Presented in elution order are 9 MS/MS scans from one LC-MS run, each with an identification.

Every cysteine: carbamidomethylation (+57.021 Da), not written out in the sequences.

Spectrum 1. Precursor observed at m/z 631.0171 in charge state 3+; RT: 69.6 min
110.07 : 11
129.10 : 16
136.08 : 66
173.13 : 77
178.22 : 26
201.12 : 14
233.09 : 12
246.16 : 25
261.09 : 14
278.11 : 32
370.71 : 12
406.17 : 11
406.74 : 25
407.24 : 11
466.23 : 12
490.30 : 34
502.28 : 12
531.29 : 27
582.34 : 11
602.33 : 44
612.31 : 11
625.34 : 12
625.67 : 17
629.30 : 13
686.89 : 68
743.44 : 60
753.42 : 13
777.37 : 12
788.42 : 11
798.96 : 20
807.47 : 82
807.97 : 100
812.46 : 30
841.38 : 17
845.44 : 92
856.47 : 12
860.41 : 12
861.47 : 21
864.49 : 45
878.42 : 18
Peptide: YNQILRIEEELGSKAK, 0.90
Ions assigned: 129.10 is y_1-H2O, 136.08 is imm Y, 201.12 is y_2-NH3, 261.09 is b_2-NH3, 278.11 is b_2, 406.17 is b_3, 490.30 is y_5, 625.34 is precursor-NH3^3+, 625.67 is precursor-NH3^3+ isotope, 686.89 is y_12^2+, 743.44 is y_13^2+, 798.96 is y_14-NH3^2+, 807.47 is y_14^2+, 807.97 is y_14^2+ isotope, 861.47 is y_8, 864.49 is y_15^2+

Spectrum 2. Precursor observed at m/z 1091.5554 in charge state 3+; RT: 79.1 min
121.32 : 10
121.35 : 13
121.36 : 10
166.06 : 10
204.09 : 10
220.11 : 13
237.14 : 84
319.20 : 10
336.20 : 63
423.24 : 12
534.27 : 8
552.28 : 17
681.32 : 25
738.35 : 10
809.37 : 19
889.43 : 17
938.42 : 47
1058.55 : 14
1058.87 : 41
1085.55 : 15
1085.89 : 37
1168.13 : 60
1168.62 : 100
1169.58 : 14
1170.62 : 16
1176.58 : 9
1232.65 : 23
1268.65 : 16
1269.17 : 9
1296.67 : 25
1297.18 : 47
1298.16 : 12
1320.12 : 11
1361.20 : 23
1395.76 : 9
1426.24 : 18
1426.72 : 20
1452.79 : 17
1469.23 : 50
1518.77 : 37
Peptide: VHVSEEGAEPEAMLEVLGPKPALPAGTEDTAK, 0.90
Ions assigned: 237.14 is b_2, 319.20 is y_3, 336.20 is b_3, 423.24 is b_4, 534.27 is b_5-H2O, 552.28 is b_5, 681.32 is b_6, 738.35 is b_7, 809.37 is b_8, 889.43 is y_9, 938.42 is b_9, 1085.55 is precursor-H2O^3+, 1085.89 is precursor-NH3^3+, 1168.13 is y_23^2+, 1168.62 is y_23^2+ isotope, 1170.62 is y_12, 1232.65 is y_24^2+, 1296.67 is y_26^2+, 1297.18 is y_26^2+ isotope, 1361.20 is y_27^2+, 1395.76 is y_14, 1452.79 is y_15, 1469.23 is y_29^2+, 1518.77 is y_30^2+

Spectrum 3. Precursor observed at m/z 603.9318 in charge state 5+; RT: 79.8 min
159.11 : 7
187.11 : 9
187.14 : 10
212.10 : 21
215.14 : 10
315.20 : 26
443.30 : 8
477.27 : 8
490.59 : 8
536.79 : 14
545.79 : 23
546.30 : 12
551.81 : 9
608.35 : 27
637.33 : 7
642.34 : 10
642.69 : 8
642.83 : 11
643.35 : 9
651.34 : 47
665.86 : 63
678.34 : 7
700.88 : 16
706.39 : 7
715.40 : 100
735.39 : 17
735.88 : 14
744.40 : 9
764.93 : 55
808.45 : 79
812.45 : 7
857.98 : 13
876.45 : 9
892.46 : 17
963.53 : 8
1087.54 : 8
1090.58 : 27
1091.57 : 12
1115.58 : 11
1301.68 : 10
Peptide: LTGM[+15.9949]AFRVPTPNVSVVDLTCRLEKPAK, 0.90
Ions assigned: 159.11 is VS-CO internal, 187.11 is VS internal, 187.14 is a_2, 212.10 is PN internal, 215.14 is b_2, 315.20 is y_3, 443.30 is y_4, 477.27 is y_12^3+, 536.79 is b_10-H2O^2+, 545.79 is b_10^2+, 551.81 is y_9^2+, 608.35 is y_10^2+, 642.34 is b_12-H2O^2+, 642.69 is y_17^3+, 642.83 is b_12-NH3^2+, 651.34 is b_12^2+, 665.86 is y_11^2+, 700.88 is b_13^2+, 706.39 is y_12-H2O^2+, 715.40 is y_12^2+, 735.39 is b_14-H2O^2+, 735.88 is b_14-NH3^2+, 744.40 is b_14^2+, 764.93 is y_13^2+, 808.45 is y_14^2+, 857.98 is y_15^2+, 892.46 is b_8, 963.53 is y_17^2+, 1090.58 is b_10, 1301.68 is b_12

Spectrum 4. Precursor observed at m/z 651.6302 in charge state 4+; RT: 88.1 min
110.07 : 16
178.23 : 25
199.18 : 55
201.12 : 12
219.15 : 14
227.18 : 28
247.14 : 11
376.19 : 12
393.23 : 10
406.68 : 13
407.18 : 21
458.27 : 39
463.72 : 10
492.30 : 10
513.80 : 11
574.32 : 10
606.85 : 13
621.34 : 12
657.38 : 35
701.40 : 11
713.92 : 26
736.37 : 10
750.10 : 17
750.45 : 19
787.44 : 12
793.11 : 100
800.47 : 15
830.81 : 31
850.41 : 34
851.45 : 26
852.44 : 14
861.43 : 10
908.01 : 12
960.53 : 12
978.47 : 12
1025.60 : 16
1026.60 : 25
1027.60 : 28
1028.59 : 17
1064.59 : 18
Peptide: ILENLRGGPNIITLADIVKDPVSR, 0.90
Ions assigned: 199.18 is a_2, 227.18 is b_2, 458.27 is y_4, 606.85 is y_11^2+, 657.38 is y_12^2+, 701.40 is y_6, 713.92 is y_13^2+, 750.10 is y_21^3+, 793.11 is y_22^3+, 800.47 is y_7, 830.81 is y_23^3+, 1064.59 is b_10

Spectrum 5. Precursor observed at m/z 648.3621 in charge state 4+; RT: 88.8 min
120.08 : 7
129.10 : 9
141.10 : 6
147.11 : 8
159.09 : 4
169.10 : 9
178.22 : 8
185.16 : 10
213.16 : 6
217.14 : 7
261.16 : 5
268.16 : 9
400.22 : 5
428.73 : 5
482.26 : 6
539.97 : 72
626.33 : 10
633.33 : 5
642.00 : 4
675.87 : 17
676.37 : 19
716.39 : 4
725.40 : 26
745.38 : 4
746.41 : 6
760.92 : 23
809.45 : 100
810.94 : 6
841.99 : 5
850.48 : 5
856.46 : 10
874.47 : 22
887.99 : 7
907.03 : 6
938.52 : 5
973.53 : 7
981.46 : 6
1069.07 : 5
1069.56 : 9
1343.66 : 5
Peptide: VILQDFTGVPAVVDFAAMRDAVKK, 0.90
Ions assigned: 120.08 is imm F, 129.10 is y_1-H2O, 141.10 is PA-CO internal, 147.11 is y_1, 169.10 is PA internal, 185.16 is a_2, 213.16 is b_2, 268.16 is VPA internal, 482.26 is PAVVD internal, 539.97 is y_15^3+, 626.33 is y_11^2+, 675.87 is y_12^2+, 716.39 is b_6, 725.40 is y_13^2+, 760.92 is y_14^2+, 809.45 is y_15^2+, 856.46 is b_8-H2O, 874.47 is b_8, 973.53 is b_9, 1069.07 is y_20^2+

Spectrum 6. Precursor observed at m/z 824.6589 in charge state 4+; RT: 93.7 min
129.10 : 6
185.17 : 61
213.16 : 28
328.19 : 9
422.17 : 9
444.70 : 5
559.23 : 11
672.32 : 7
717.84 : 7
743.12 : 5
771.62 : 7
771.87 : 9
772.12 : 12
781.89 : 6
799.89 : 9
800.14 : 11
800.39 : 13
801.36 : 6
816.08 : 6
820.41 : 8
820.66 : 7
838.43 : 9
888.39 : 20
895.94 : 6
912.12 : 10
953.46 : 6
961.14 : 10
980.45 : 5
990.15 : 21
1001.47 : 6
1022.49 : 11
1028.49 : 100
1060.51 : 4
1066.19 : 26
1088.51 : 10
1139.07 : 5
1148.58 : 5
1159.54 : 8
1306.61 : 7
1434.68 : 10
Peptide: VLDSFCEGLKQLDDLKGAFASLSELHCDK, 0.99
Ions assigned: 129.10 is y_1-H2O, 185.17 is a_2, 213.16 is b_2, 328.19 is b_3, 422.17 is y_3, 444.70 is y_7^2+, 672.32 is y_5, 717.84 is y_13^2+, 771.62 is y_27^4+, 771.87 is y_27^4+ isotope, 772.12 is y_27^4+ 2nd isotope, 781.89 is y_14^2+, 799.89 is y_28^4+, 800.14 is y_28^4+ isotope, 800.39 is y_28^4+ 2nd isotope, 801.36 is y_6, 820.41 is precursor-NH3^4+, 820.66 is precursor-NH3^4+ isotope, 838.43 is y_15^2+, 888.39 is y_7, 895.94 is y_16^2+, 912.12 is y_24^3+, 953.46 is y_17^2+, 961.14 is y_25^3+, 990.15 is y_26^3+, 1001.47 is y_8, 1028.49 is y_27^3+, 1066.19 is y_28^3+, 1088.51 is y_9, 1139.07 is b_21-H2O^2+, 1159.54 is y_10, 1306.61 is y_11, 1434.68 is y_13

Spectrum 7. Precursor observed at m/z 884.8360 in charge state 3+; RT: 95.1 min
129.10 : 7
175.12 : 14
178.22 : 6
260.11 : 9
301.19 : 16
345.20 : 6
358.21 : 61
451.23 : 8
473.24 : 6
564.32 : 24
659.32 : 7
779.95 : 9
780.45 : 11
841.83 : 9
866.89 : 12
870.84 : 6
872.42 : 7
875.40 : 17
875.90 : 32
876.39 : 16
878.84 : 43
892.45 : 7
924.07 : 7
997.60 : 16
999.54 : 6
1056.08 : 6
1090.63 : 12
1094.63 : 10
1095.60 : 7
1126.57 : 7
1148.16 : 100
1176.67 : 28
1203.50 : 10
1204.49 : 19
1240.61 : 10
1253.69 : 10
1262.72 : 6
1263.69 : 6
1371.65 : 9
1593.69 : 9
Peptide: EGLLLLSRPDRVTIGLLFWDGPGK, 0.90
Ions assigned: 129.10 is y_1-H2O, 301.19 is y_3, 358.21 is y_4, 451.23 is y_8-H2O^2+, 473.24 is y_5, 659.32 is y_6, 779.95 is y_14^2+, 780.45 is y_14^2+ isotope, 841.83 is y_23^3+, 878.84 is precursor-H2O^3+, 924.07 is b_17^2+, 997.60 is b_18^2+, 1090.63 is b_19^2+, 1094.63 is b_10, 1148.16 is b_20^2+, 1176.67 is b_21^2+, 1253.69 is b_23^2+

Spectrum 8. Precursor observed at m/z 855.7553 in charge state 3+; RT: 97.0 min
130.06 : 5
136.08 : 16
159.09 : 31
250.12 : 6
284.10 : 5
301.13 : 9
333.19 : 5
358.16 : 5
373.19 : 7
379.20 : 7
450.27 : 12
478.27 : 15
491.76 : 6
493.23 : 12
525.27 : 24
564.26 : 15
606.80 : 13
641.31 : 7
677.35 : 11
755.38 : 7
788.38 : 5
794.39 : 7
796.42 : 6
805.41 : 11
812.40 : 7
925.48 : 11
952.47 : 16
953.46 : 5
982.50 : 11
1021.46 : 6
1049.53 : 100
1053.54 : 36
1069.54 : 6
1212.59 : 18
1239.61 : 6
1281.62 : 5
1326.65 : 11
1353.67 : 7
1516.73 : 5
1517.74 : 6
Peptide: EPLGVCVGIGAWNYPFQIACWK, 0.99
Ions assigned: 136.08 is imm Y, 159.09 is imm W, 301.13 is WN internal, 333.19 is y_2, 373.19 is PFQ internal, 379.20 is b_4-H2O, 478.27 is b_5-H2O, 493.23 is y_3, 525.27 is y_8^2+, 564.26 is y_4, 606.80 is y_9^2+, 677.35 is y_5, 755.38 is b_7, 788.38 is y_6-NH3, 794.39 is b_8-H2O, 805.41 is y_6, 812.40 is b_8, 925.48 is b_9, 952.47 is y_7, 982.50 is b_10, 1049.53 is y_8, 1053.54 is b_11, 1212.59 is y_9, 1239.61 is b_12, 1326.65 is y_10, 1353.67 is b_13, 1516.73 is b_14, 1517.74 is b_14 isotope

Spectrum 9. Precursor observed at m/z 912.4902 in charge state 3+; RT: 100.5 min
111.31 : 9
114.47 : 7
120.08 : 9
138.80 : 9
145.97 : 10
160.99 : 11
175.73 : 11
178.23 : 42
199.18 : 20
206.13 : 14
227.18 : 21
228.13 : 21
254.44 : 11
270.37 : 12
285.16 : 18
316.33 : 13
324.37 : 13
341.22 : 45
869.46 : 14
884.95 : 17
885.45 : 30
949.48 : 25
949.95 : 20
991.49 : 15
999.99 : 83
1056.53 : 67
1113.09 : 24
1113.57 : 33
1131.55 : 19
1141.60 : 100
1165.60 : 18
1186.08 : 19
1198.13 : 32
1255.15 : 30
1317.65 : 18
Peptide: LLNLGLITESQAHTLEDEVAEALQK, 0.90
Ions assigned: 199.18 is a_2, 227.18 is b_2, 228.13 is LN internal, 285.16 is NLG internal, 341.22 is b_3, 884.95 is y_16^2+, 885.45 is y_16^2+ isotope, 991.49 is y_18-NH3^2+, 999.99 is y_18^2+, 1056.53 is y_19^2+, 1113.09 is y_20^2+, 1131.55 is y_10, 1141.60 is y_21^2+, 1165.60 is b_22-H2O^2+, 1198.13 is y_22^2+, 1255.15 is y_23^2+

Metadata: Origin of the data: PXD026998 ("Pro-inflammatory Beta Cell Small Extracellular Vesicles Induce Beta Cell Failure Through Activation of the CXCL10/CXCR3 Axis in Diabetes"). The sample was obtained from Mus musculus. Sample conditions: strain: MIN6; material: small extracellular vesicles from beta cells; treatment: pro-inflammatory cytokines. Protease: trypsin. Instrument: Orbitrap Fusion Lumos; fragmentation: HCD.